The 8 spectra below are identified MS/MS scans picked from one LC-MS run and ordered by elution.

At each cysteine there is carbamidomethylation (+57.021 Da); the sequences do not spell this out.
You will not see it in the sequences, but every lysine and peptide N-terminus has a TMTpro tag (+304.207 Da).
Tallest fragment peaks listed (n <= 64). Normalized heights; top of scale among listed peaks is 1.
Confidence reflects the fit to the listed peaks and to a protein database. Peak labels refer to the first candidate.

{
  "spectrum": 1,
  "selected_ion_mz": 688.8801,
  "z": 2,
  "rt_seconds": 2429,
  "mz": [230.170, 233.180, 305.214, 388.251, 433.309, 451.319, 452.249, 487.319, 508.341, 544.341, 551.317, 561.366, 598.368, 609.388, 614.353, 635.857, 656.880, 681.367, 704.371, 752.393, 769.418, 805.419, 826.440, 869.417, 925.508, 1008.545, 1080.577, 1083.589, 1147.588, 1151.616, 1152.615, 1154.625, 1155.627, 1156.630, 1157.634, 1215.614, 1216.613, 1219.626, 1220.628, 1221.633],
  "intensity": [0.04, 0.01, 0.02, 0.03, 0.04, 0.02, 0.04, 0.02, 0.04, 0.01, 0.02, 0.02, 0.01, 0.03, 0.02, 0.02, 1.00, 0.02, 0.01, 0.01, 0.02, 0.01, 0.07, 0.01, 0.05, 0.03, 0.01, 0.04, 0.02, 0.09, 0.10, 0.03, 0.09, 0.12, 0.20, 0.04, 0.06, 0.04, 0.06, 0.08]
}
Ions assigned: 451.319 y1+; 508.341 y2+; 609.388 y3+; 769.418 y4+; 826.440 y5+; 925.508 y6+; 452.249 b1+; 551.317 b2+; 869.417 b5+; 433.309 y1-H2O+; 752.393 y4-NH3+; 487.319 b2-CH4SO+; 544.341 b3-CH4SO+; 704.371 b4-CH4SO+; 805.419 b5-CH4SO+; 656.880 precursor-CH4SO++; 305.214 intact tag
Peptide: M[+15.9949]VGCTGK
Confidence: good, 90%
Mods: oxidation on M1
Calculated mass: 1375.7449 Da
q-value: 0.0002
Protein: Protein-L-isoaspartate(D-aspartate) O-methyltransferase (PCMT1, P22061)
Location: 99-105
Observed mass: 1375.746 Da

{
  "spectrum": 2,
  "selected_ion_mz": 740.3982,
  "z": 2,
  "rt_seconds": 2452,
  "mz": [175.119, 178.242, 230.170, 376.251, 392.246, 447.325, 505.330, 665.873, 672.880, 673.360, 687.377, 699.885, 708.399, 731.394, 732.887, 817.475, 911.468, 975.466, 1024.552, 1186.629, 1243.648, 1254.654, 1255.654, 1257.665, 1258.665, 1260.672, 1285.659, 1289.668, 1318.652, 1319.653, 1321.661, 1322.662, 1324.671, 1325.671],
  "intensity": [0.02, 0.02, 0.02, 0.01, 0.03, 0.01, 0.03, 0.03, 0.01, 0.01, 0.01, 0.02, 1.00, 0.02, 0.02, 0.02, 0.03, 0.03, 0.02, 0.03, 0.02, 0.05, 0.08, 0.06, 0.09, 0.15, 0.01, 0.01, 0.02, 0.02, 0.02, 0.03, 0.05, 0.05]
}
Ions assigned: 175.119 y1+; 975.466 y8+; 392.246 b1+; 505.330 b2+; 817.475 b5+; 911.468 y8-CH4SO+; 1024.552 y9-CH4SO+; 708.399 precursor-CH4SO++; 731.394 precursor-H2O++
Peptide: SLPSQQM[+15.9949]VNR
Confidence: good, 90%
Mods: oxidation on M7
Calculated mass: 1478.7836 Da
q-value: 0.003
Protein: Activity-dependent neuroprotector homeobox protein (ADNP, Q9H2P0)
Location: 297-306
Observed mass: 1478.782 Da

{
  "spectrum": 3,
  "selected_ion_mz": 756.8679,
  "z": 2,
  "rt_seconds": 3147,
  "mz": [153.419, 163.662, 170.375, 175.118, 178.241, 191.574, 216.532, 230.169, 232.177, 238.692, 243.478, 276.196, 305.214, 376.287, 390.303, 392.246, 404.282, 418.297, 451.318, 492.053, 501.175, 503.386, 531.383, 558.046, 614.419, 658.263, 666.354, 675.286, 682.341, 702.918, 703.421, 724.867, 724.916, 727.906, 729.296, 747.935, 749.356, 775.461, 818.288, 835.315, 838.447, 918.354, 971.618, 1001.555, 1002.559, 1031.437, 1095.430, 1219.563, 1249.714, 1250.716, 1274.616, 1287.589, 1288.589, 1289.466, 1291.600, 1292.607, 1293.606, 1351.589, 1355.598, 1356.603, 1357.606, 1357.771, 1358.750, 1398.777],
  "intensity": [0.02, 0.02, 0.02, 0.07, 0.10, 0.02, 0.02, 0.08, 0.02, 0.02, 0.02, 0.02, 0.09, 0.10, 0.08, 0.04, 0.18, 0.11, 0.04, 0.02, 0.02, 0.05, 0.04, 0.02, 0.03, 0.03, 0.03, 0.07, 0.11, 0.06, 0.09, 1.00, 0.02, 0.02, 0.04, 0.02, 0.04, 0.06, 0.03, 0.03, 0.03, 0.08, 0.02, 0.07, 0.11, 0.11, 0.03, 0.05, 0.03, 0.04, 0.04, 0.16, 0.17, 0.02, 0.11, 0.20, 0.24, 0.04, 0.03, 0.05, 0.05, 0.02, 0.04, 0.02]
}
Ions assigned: 175.118 y1+; 675.286 y5+; 835.315 y6+; 1095.430 y8+; 418.297 b1+; 531.383 b2+; 838.447 b4+; 658.263 y5-NH3+; 818.288 y6-NH3+; 918.354 y7-CH4SO+; 1031.437 y8-CH4SO+; 614.419 b3-CH4SO+; 1274.616 b8-CH4SO+; 390.303 a1+; 503.386 a2+; 724.867 precursor-CH4SO++; 305.214 intact tag
Peptide: IIM[+15.9949]CPQCDR
Confidence: good, 90%
Mods: oxidation on M3
Calculated mass: 1511.7219 Da
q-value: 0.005
Protein: Anoctamin-6 (ANO6, Q4KMQ2)
Location: 345-353
Observed mass: 1511.721 Da

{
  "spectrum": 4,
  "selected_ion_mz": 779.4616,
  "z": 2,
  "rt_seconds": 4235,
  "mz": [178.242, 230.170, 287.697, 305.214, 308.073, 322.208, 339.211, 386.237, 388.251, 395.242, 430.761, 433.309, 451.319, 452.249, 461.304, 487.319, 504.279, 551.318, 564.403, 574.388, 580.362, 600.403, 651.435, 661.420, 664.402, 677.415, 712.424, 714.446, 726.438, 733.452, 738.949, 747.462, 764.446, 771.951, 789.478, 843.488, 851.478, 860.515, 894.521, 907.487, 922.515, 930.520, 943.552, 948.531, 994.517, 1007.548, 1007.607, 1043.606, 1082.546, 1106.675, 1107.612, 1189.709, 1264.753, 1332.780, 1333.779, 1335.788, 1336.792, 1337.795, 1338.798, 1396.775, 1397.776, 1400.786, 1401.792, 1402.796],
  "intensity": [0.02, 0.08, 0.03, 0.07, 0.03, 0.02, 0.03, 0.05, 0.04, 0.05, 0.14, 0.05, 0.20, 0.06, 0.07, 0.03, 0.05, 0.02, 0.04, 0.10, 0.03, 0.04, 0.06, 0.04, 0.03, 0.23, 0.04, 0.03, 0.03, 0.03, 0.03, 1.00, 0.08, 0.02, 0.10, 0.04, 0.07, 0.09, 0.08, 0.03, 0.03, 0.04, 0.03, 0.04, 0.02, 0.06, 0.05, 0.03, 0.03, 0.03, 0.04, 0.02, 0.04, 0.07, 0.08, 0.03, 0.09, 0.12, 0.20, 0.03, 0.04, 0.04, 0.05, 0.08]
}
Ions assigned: 451.319 y1+; 564.403 y2+; 651.435 y3+; 894.521 y5+; 1007.607 y6+; 1106.675 y7+; 452.249 b1+; 551.318 b2+; 664.402 b3+; 907.487 b5+; 994.517 b6+; 1107.612 b7+; 433.309 y1-H2O+; 487.319 b2-CH4SO+; 600.403 b3-CH4SO+; 714.446 b4-CH4SO+; 843.488 b5-CH4SO+; 930.520 b6-CH4SO+; 1043.606 b7-CH4SO+; 747.462 precursor-CH4SO++; 305.214 intact tag
Peptide: M[+15.9949]VLNESLK
Confidence: good, 90%
Mods: oxidation on M1
Calculated mass: 1556.9093 Da
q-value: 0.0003
Protein: Ribosomal RNA processing protein 1 homolog A (RRP1, P56182)
Location: 124-131
Observed mass: 1556.909 Da
Probable co-eluting peptide: GVLSQAM[+15.9949]VM[+15.9949]CASSPEK, charge 3, m/z 779.07; its peaks: 461.304 b2+; 574.388 b3+; 580.362 y2+; 661.420 b4+; 677.415 y3+; 764.446 y4+; 789.478 b5+; 851.478 y5+; 860.515 b6+; 922.515 y6+; 1007.548 b7+; 1082.546 y7+

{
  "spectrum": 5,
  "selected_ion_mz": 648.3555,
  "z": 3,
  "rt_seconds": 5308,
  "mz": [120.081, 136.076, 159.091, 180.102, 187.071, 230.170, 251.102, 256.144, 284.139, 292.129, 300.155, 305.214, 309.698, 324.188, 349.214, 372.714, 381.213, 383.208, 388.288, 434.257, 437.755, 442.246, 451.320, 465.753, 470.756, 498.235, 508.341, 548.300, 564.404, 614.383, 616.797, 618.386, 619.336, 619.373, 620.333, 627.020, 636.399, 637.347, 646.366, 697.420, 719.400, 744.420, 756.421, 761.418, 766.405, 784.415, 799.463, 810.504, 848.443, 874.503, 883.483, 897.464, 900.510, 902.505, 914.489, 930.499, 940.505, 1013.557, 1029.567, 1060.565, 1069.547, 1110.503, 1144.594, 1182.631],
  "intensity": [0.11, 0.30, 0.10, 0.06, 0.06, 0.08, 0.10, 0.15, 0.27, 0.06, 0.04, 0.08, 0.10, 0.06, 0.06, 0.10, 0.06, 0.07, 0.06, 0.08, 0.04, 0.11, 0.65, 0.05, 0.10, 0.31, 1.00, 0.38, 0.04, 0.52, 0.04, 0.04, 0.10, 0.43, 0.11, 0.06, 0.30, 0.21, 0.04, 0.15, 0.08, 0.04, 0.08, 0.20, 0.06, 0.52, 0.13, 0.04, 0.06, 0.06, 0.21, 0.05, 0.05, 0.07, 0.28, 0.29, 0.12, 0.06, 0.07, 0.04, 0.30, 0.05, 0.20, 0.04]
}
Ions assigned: 451.320 y1+; 614.383 y2+; 761.418 y3+; 381.213 y3++; 874.503 y4+; 437.755 y4++; 1060.565 y6+; 637.347 b4+; 784.415 b5+; 883.483 b6+; 940.505 b7+; 1069.547 b8+; 1182.631 b9+; 697.420 y3-CH4SO+; 349.214 y3-CH4SO++; 810.504 y4-CH4SO+; 619.336 b4-H2O+; 766.405 b5-H2O+; 756.421 a5+; 627.020 precursor-CH4SO+++; 292.129 int GSF; 300.155 int GEL; 120.081 imm(F); 136.076 imm(Y); 305.214 intact tag
Peptide: STGSFVGELM[+15.9949]YK
Confidence: firm, 99%
Mods: oxidation on M10
Calculated mass: 1942.0367 Da
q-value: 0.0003
Protein: Electrogenic aspartate/glutamate antiporter SLC25A13, mitochondrial (SLC25A13, Q9UJS0)
Location: 361-372
Observed mass: 1942.045 Da

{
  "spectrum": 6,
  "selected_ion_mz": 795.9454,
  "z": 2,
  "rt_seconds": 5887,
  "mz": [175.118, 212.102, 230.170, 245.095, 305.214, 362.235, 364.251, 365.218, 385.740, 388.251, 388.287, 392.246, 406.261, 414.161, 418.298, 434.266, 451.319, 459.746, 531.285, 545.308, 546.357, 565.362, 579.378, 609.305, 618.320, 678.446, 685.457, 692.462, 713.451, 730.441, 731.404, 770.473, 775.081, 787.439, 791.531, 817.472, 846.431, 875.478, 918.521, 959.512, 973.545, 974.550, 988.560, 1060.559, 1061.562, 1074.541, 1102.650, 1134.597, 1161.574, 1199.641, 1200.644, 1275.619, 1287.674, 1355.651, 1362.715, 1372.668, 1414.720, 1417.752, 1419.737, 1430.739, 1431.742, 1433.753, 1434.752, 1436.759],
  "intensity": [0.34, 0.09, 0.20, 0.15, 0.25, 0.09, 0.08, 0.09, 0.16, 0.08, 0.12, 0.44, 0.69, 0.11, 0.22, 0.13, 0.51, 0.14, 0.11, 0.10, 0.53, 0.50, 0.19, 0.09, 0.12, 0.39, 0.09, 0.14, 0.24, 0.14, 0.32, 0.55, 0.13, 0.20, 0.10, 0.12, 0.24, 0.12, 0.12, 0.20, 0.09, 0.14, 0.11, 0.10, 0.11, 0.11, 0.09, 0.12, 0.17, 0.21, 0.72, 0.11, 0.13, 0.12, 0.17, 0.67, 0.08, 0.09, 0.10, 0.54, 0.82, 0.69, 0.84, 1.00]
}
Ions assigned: 175.118 y1+; 787.439 y6+; 973.545 y8+; 1199.641 y10+; 392.246 b1+; 875.478 b6+; 988.560 b7+; 364.251 a1+; 305.214 intact tag
Peptide: SPESVALIWER
Confidence: good, 90%
Mods: only the fixed ones
Calculated mass: 1589.8738 Da
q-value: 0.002
Protein: Acetyl-coenzyme A synthetase 2-like, mitochondrial (ACSS1, Q9NUB1)
Location: 122-132
Observed mass: 1589.876 Da

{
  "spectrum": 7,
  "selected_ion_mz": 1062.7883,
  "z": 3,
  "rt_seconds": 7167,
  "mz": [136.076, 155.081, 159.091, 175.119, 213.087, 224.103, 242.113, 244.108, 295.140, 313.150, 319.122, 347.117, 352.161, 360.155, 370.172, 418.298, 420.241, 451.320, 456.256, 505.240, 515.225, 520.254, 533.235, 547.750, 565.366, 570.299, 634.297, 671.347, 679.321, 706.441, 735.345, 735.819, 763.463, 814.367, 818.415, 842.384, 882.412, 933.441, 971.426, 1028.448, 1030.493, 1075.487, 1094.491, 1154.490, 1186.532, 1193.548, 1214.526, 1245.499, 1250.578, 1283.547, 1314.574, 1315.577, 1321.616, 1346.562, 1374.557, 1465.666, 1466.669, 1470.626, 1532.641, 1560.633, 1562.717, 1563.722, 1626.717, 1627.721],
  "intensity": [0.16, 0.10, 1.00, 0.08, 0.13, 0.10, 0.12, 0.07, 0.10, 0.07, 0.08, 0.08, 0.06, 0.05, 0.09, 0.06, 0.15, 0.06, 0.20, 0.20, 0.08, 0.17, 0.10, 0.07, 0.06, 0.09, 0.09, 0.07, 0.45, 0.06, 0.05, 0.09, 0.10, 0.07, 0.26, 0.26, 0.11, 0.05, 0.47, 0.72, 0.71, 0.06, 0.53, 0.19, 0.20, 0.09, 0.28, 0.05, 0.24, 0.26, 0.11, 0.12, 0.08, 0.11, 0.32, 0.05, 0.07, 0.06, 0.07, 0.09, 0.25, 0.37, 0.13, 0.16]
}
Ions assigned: 175.119 y1+; 520.254 y4+; 634.297 y5+; 735.345 y6+; 882.412 y7+; 1094.491 y9+; 547.750 y9++; 1314.574 y11+; 1626.717 y15+; 420.241 b1+; 679.321 b4+; 842.384 b5+; 971.426 b6+; 1028.448 b7+; 1214.526 b8+; 1374.557 b9+; 1560.633 b10+; 456.256 y4-CH4SO+; 570.299 y5-CH4SO+; 671.347 y6-CH4SO+; 818.415 y7-CH4SO+; 933.441 y8-CH4SO+; 1030.493 y9-CH4SO+; 1250.578 y11-CH4SO+; 1321.616 y12-CH4SO+; 1465.666 y14-CH4SO+; 1562.717 y15-CH4SO+; 1186.532 a8+; 1346.562 a9+; 1532.641 a10+; 155.081 int PG; 213.087 int PD; 224.103 int PGS-H2O; 242.113 int PGS; 244.108 int GW; 295.140 int TNP-H2O; 313.150 int TNP; 319.122 int WC-CO; 347.117 int WC; 360.155 int PDF; 370.172 int PGSAG; 533.235 int PGSAGY; 136.076 imm(Y); 159.091 imm(W); 1315.577 y11+ isotope; 1466.669 y14-CH4SO+ isotope; 1563.722 y15-CH4SO+ isotope; 1627.721 y15+ isotope
Peptide: DGSDYEGWCWPGSAGYPDFTNPTM[+15.9949]R
Confidence: firm, 99%
Mods: oxidation on M24
Calculated mass: 3185.3456 Da
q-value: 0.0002
Protein: Neutral alpha-glucosidase AB (GANAB, Q14697)
Location: 494-518
Observed mass: 3185.343 Da

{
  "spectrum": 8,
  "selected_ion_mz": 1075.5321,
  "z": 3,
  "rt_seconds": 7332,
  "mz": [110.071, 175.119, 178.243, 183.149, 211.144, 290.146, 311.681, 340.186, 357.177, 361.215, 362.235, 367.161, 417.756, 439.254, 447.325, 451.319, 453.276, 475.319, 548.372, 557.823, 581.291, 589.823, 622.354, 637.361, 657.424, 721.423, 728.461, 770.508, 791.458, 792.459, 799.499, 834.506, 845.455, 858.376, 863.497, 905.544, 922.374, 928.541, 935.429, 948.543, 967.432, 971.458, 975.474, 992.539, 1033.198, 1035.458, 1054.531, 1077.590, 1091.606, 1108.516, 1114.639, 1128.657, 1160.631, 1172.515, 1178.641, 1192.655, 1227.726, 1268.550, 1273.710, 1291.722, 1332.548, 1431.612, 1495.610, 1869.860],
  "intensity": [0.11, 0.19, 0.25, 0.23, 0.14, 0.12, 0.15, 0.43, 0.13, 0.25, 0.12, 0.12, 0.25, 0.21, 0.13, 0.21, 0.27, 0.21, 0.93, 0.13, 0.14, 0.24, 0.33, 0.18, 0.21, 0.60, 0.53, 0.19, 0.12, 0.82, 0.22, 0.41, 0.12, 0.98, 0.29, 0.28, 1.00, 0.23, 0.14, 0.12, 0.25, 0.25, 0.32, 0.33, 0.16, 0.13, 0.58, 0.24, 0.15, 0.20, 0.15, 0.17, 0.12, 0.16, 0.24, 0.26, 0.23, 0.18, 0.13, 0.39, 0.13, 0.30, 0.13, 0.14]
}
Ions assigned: 175.119 y1+; 290.146 y2+; 922.374 y7+; 1035.458 y8+; 1172.515 y9+; 1332.548 y10+; 1495.610 y11+; 967.432 y15++; 362.235 b1+; 475.319 b2+; 622.354 b3+; 721.423 b4+; 834.506 b5+; 905.544 b6+; 1077.590 b8+; 1178.641 b9+; 1291.722 b10+; 858.376 y7-CH4SO+; 971.458 y8-CH4SO+; 1108.516 y9-CH4SO+; 1268.550 y10-CH4SO+; 1431.612 y11-CH4SO+; 1869.860 y15-CH4SO+; 935.429 y15-CH4SO++; 657.424 b4-CH4SO+; 770.508 b5-CH4SO+; 1114.639 b9-CH4SO+; 1160.631 b9-H2O+; 1227.726 b10-CH4SO+; 1273.710 b10-H2O+; 447.325 a2+; 340.186 int PIE; 357.177 int LAGD; 439.254 int PIEV; 110.071 imm(H)
Peptide: GIM[+15.9949]VLAGDTLPIEVYCHLPVM[+15.9949]CEDR
Confidence: firm, 99%
Mods: oxidation on M3 and oxidation on M21
Calculated mass: 3223.5710 Da
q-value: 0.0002
Protein: H/ACA ribonucleoprotein complex subunit 2 (NHP2, Q9NX24)
Location: 77-101
Observed mass: 3223.574 Da

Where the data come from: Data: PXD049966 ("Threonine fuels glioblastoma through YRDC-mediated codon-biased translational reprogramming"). Species of origin: Homo sapiens. The study asks how threonine and the tRNA t6A-modifying enzyme YRDC support elevated translation in glioblastoma stem cells. Proteomes of patient-derived glioblastoma stem cells grown in control or threonine-altered medium were compared using multiplexed TMTpro labelling. The proteins were cleaved with trypsin. Fragmentation: HCD; instrument: Orbitrap Fusion Lumos.